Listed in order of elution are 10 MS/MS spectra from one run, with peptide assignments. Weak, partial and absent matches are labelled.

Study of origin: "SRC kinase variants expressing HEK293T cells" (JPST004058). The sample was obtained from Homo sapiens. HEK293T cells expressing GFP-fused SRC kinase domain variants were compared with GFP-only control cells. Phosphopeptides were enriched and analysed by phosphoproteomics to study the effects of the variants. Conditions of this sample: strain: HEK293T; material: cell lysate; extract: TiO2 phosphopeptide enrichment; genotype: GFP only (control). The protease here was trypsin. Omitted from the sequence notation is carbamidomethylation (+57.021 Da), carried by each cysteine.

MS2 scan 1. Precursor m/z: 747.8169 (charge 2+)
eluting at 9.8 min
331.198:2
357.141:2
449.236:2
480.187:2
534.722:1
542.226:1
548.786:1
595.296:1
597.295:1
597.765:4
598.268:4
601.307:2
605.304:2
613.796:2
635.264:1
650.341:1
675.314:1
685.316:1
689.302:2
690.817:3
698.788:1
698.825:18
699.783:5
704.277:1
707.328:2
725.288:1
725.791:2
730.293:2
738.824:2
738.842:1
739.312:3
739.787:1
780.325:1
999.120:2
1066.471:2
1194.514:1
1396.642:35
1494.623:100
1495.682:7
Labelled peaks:
- y3, 331.198
- y11, 1194.514
- y11(2+), 597.765
- b6, 542.226
- y4-18, 480.187
- b11-98, 1066.471
- precursor-98(2+), 698.825
- precursor-18(2+), 738.824
- precursor-17(2+), 739.312
- precursor, 1494.623
- y11(2+) 13C, 598.268
Top hit: GNEPGSDRSPS[Phospho]PSK
Estimated confidence: 0.35
Also possible: GNEPGSDRS[Phospho]PSPSK (0.20); something else (0.45)

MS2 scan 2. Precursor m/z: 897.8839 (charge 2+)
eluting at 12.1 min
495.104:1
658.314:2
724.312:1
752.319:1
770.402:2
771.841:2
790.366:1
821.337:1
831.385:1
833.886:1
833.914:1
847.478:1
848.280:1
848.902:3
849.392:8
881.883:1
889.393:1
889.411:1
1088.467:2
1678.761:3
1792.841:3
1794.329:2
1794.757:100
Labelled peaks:
- y14(2+), 752.319
- y15-98(2+), 771.841
- precursor-98(2+), 848.902
- precursor, 1794.757
Top hit: GPHHLDNSS[Phospho]PGPGSEAR
Estimated confidence: 0.30
Also possible: GPHHLDNS[Phospho]SPGPGSEAR (0.15); GPHHLDNSSPGPGS[Phospho]EAR (0.15); something else (0.40)

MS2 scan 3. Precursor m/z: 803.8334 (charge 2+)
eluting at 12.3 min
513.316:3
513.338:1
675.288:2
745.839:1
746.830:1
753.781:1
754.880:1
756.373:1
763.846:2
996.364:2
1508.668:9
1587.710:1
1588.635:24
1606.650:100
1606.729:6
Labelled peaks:
- y4, 513.316
- b9-98, 996.364
- precursor, 1606.650
Top hit: EESHSNDQS[Phospho]PQIR
Estimated confidence: 0.40
Also possible: EESHS[Phospho]NDQSPQIR (0.10); EES[Phospho]HSNDQSPQIR (0.10); something else (0.40)

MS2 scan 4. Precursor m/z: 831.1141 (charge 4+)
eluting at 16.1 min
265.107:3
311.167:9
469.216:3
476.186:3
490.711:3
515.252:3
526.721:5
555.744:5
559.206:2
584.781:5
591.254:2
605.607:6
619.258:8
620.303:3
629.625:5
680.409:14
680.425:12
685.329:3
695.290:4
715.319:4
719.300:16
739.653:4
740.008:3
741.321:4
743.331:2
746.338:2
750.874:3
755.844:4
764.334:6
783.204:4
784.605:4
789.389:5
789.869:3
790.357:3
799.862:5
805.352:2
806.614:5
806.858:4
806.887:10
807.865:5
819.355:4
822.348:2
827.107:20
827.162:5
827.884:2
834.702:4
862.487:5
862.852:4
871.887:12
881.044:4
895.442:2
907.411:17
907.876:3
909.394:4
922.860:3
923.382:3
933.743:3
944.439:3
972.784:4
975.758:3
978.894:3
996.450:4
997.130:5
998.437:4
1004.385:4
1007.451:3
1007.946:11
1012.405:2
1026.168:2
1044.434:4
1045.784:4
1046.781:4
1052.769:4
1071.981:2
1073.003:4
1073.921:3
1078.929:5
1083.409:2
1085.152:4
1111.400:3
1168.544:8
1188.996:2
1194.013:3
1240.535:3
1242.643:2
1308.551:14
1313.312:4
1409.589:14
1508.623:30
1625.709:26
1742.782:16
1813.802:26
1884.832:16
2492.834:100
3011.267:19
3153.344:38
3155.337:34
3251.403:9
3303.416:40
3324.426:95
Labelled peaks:
- y6, 680.409
- y10, 1168.544
- y10(2+), 584.781
- y11(2+), 620.303
- y14(2+), 799.862
- y16, 1742.782
- y16(2+), 871.887
- y17, 1813.802
- y17(2+), 907.411
- y18, 1884.832
- y19(2+), 1007.451
- y20(2+), 1071.981
- y29, 3011.267
- y31, 3153.344
- y32(2+), 1625.709
- b4, 311.167
- b14, 1308.551
- b15(2+), 719.300
- b16, 1508.623
- y14-98(2+), 750.874
- y19-18(2+), 998.437
- b29-18(2+), 1409.589
- precursor-98(4+), 806.614
- precursor-98(4+) 13C, 806.858
Top hit: APAASEGNHTDGAEEAAGSCAQAPSHS[Phospho]PPNKPK
Estimated confidence: 0.80
Also possible: APAASEGNHTDGAEEAAGSCAQAPS[Phospho]HSPPNKPK (0.10)

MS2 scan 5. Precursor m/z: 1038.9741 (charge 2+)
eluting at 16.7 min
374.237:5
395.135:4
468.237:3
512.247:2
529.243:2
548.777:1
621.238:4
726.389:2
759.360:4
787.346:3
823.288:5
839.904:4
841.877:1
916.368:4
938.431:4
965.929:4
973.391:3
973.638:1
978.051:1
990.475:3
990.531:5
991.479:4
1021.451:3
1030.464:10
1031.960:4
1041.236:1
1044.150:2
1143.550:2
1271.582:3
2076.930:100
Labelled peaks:
- y3, 374.237
- y6, 726.389
- y11, 1271.582
- y16(2+), 938.431
- b16(2+), 916.368
- b17(2+), 965.929
- y15-98(2+), 839.904
- b5-98, 512.247
- precursor-17(2+), 1030.464
- precursor, 2076.930
Top hit: NSVQT[Phospho]PVENSTNSQHQVK
Estimated confidence: 0.35
Also possible: NSVQTPVENSTNS[Phospho]QHQVK (0.30); NSVQTPVENST[Phospho]NSQHQVK (0.20); NSVQTPVENS[Phospho]TNSQHQVK (0.05)

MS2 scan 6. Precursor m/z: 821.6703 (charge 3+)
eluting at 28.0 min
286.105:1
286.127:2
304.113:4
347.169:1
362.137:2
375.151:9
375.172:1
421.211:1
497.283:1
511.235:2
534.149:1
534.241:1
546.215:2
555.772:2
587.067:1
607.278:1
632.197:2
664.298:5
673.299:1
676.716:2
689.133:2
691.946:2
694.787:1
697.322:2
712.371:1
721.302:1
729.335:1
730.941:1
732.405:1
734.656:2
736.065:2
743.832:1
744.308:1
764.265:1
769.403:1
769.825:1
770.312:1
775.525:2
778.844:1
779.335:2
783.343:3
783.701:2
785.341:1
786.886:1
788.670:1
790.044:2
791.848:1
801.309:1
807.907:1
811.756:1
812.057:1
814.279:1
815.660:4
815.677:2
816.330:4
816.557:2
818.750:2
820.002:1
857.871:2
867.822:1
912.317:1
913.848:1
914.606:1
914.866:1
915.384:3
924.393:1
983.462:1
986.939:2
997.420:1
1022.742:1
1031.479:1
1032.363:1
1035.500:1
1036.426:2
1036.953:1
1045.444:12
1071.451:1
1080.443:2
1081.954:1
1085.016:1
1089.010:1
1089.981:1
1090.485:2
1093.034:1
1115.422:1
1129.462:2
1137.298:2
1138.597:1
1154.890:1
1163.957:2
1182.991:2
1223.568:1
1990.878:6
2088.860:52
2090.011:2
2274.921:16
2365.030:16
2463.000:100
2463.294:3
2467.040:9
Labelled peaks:
- y6, 673.299
- y16(2+), 914.866
- y18, 2088.860
- y19(2+), 1080.443
- y20, 2274.921
- b3, 304.113
- b4, 375.151
- y13-98(2+), 729.335
- y13-17(2+), 769.825
- y18-98, 1990.878
- y18-17(2+), 1036.426
- y19-98(2+), 1031.479
- y19-18(2+), 1071.451
- y20-17(2+), 1129.462
- b3-18, 286.105
- precursor-18(3+), 815.660
- precursor, 2463.000
Top hit: TSDAPYDSADDWSEHIS[Phospho]SSGKK
Estimated confidence: 0.35
Also possible: TSDAPYDSADDWSEHISSS[Phospho]GKK (0.25); TSDAPYDSADDWSEHISS[Phospho]SGKK (0.25); something else (0.15)

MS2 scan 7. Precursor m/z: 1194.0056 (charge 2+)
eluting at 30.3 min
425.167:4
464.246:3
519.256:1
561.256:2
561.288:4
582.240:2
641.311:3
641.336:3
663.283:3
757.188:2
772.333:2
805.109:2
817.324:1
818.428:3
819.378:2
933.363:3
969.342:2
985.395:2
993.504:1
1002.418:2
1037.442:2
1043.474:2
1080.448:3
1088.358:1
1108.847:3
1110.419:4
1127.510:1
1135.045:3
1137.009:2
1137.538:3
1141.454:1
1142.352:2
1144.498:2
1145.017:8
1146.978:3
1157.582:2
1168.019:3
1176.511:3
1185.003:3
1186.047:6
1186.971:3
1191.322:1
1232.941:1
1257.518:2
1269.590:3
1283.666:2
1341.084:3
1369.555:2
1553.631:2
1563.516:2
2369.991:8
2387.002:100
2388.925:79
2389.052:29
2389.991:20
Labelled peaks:
- y5, 561.288
- y7, 819.378
- y11, 1257.518
- b7, 817.324
- b9, 1002.418
- y14-17, 1553.631
- b9-17, 985.395
- precursor-98(2+), 1145.017
- precursor-18(2+), 1185.003
- precursor, 2387.002
Top hit: VEMDNLDNAQTS[Phospho]GIEEPSETK
Estimated confidence: 0.55
Also possible: VEMDNLDNAQT[Phospho]SGIEEPSETK (0.30)

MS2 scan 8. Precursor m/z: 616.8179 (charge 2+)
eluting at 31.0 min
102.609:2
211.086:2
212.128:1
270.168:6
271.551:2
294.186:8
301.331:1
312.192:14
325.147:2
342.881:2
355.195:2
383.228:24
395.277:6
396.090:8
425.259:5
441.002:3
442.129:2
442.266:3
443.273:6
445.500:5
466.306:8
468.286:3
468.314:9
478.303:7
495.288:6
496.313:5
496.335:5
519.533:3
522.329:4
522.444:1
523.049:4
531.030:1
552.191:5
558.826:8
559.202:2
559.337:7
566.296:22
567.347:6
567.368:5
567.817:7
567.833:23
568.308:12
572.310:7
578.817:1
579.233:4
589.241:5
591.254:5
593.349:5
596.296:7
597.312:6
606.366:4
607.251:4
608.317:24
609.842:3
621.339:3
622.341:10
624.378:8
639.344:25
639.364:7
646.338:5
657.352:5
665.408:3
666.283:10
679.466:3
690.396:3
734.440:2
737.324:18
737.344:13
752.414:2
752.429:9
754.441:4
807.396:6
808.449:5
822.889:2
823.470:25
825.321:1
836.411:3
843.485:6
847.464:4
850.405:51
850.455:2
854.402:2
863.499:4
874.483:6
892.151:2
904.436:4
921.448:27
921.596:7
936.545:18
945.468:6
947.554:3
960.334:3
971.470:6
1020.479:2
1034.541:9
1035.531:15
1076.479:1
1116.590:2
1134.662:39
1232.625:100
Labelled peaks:
- y4, 442.266
- y6, 666.283
- y7, 737.324
- y8, 850.405
- y9, 921.448
- y10, 1034.541
- y11(2+), 566.296
- b3, 312.192
- b4, 383.228
- b5, 496.313
- b6, 567.347
- b7, 624.378
- y5-18, 591.254
- y6-98, 568.308
- y7-98, 639.344
- y8-98, 752.429
- y9-98, 823.470
- y10-98, 936.545
- b3-18, 294.186
- b5-18, 478.303
- b7-18, 606.366
- b10-18, 971.470
- precursor-98(2+), 567.833
- precursor, 1232.625
- int PLALA, 466.306
Top hit: TPLALAGS[Phospho]PTPK
Estimated confidence: 0.95
Bond coverage: 8 of 11

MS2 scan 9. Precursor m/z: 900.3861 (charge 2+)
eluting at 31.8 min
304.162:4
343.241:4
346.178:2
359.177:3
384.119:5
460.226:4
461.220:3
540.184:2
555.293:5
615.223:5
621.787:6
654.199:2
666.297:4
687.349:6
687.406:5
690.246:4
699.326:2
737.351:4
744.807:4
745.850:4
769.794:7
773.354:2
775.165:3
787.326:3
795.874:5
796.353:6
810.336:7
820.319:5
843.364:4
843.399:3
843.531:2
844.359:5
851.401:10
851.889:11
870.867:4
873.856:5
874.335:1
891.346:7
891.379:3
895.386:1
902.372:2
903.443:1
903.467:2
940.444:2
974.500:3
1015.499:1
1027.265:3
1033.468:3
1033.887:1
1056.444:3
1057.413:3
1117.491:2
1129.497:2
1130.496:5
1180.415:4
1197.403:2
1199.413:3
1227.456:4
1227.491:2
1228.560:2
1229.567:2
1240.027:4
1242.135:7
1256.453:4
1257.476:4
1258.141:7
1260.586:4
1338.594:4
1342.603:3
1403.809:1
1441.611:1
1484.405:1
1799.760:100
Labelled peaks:
- y2, 304.162
- y6, 687.349
- y11, 1227.456
- y13, 1441.611
- y15(2+), 843.364
- b3, 359.177
- b4, 460.226
- y11-98, 1129.497
- y12-98(2+), 621.787
- y14-98(2+), 745.850
- b5-18, 555.293
- precursor-98(2+), 851.401
- precursor-18(2+), 891.379
Top hit: NPFTLGDSS[Phospho]NPGQTER
Estimated confidence: 0.35
Also possible: NPFTLGDS[Phospho]SNPGQTER (0.30); NPFT[Phospho]LGDSSNPGQTER (0.15); NPFTLGDSSNPGQT[Phospho]ER (0.05)

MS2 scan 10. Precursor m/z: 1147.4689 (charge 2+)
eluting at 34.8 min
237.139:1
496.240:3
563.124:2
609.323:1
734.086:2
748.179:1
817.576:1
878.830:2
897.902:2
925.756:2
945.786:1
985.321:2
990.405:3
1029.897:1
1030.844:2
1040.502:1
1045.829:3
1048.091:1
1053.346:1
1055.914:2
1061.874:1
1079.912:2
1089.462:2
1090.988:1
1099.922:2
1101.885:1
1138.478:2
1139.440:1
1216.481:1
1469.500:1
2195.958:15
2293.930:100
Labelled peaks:
- y4, 496.240
- y5, 609.323
- y17(2+), 990.405
- y16-98(2+), 897.902
- precursor-18(2+), 1138.478
- precursor, 2293.930
Top hit: GQESSSDQEQVDVES[Phospho]IDFSK
Estimated confidence: 0.30
Also possible: GQESSS[Phospho]DQEQVDVESIDFSK (0.15); GQESS[Phospho]SDQEQVDVESIDFSK (0.15); something else (0.40)